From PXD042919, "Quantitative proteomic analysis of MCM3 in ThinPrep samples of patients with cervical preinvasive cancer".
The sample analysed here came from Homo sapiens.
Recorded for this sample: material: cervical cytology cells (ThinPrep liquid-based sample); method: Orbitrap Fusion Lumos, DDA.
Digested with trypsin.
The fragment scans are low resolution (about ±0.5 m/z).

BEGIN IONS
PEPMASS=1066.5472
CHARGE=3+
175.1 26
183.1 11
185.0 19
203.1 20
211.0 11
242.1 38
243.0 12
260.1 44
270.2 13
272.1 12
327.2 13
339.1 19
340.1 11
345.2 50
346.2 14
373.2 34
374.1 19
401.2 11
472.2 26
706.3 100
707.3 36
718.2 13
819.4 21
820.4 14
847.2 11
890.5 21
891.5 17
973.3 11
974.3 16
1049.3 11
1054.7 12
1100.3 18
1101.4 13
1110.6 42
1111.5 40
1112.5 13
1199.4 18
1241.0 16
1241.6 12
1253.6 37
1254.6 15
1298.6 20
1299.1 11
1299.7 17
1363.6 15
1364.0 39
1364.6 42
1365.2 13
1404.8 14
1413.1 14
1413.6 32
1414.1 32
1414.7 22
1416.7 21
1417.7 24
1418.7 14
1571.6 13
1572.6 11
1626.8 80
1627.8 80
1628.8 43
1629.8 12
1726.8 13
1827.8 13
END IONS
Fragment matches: [(175.1, "y1"), (185.0, "b2-H2O"), (203.1, "b2"), (242.1, "b3-H2O"), (260.1, "b3"), (270.2, "y2-H2O"), (345.2, "a4"), (373.2, "b4"), (401.2, "y3"), (472.2, "y4 or b5"), (706.3, "y6"), (707.3, "y6 M+1"), (718.2, "b7"), (819.4, "y7"), (890.5, "y8"), (973.3, "b19++ or y17-H2O++"), (1110.6, "y10"), (1241.0, "y23++"), (1253.6, "y11"), (1254.6, "y11 M+1"), (1298.6, "y24++"), (1363.6, "b26++ or y25++"), (1413.6, "y26++"), (1416.7, "y12"), (1571.6, "b16"), (1572.6, "b16 M+1"), (1626.8, "y14"), (1627.8, "y14 M+1")]
First choice: TTGIVMDSGDGVTHTVPIYE[Methyl]GYALPHAILR (prob. 90%)
Modified residues: methylation on E20
Calculated mass: 3196.6227 Da
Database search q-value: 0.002
Measured neutral mass: 3196.620 Da